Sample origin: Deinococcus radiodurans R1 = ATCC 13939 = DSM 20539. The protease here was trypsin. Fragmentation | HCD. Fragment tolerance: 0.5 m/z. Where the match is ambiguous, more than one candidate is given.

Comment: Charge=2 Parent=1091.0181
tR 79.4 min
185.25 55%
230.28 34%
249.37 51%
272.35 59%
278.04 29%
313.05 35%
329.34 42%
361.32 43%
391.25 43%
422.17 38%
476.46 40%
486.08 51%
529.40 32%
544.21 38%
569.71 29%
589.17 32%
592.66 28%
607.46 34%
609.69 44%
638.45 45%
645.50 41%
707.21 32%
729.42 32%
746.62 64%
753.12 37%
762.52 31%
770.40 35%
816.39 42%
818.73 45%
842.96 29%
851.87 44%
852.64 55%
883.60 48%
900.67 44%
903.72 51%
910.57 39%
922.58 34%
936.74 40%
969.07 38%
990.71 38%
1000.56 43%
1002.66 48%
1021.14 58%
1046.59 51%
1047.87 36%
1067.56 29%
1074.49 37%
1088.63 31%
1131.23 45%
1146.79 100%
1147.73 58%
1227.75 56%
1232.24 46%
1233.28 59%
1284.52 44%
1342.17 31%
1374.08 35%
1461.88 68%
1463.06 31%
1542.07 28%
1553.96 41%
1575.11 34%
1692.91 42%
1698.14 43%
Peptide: QTTEFLTDVSDEAVTSGQPR (prob. 0.90)
Calculated mass: 2180.0233 Da
Mass error: -0.8 ppm
Matched intensity: 20%
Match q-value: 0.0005
From protein: histidine kinase (DR_1829, Q9RTD6)
Residues: 260-279
Species: Deinococcus radiodurans
Order taken from the database: Q1-T2, T3-F5, T7-D8, S10-V14, S16-Q18, P19-R20
Matched peaks: 1146.79 (y11), 1461.88 (y14), 272.35 (y2), 1147.73 (y11 iso1), 645.50 (y6), 936.74 (b8), 544.21 (y5), 230.28 (b2), 607.46 (b5), 1575.11 (y15), 1463.06 (y14 iso1)